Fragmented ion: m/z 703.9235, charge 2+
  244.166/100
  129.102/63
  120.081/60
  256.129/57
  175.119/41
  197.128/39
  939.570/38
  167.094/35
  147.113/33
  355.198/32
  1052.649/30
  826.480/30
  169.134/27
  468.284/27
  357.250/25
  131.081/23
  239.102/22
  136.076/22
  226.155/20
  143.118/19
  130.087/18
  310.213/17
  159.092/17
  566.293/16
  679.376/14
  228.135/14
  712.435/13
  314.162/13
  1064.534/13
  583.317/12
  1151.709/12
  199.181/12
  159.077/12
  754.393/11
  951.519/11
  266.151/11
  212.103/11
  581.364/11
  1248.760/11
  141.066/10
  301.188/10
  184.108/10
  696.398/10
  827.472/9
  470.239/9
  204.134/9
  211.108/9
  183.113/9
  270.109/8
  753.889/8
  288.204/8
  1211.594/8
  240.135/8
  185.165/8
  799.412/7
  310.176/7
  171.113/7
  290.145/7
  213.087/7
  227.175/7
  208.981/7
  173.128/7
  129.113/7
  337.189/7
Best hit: [Carbamidomethyl]-TPVILNGQAVLPK
Confidence: toss-up
Observed mass: 1405.832 Da
Annotation:
129.102,y1-H2O
130.087,y1-NH3
131.081,a1
143.118,int AV-CO
147.113,y1
159.077,b1
169.134,int PV-CO
171.113,int AV
197.128,int PV
199.181,int IL-CO
226.155,y2-H2O
227.175,int IL
228.135,a2
244.166,y2
256.129,b2
310.213,int PVI
337.189,b3-H2O
355.198,b3
357.250,y3
468.284,b4
581.364,b5
712.435,y7
826.480,y8
939.570,y9
951.519,b9
1052.649,y10
1151.709,y11
1248.760,y12

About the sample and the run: Protein digestion was performed with trypsin. For these measurements the instrument was Q Exactive HF and fragmentation was done by HCD.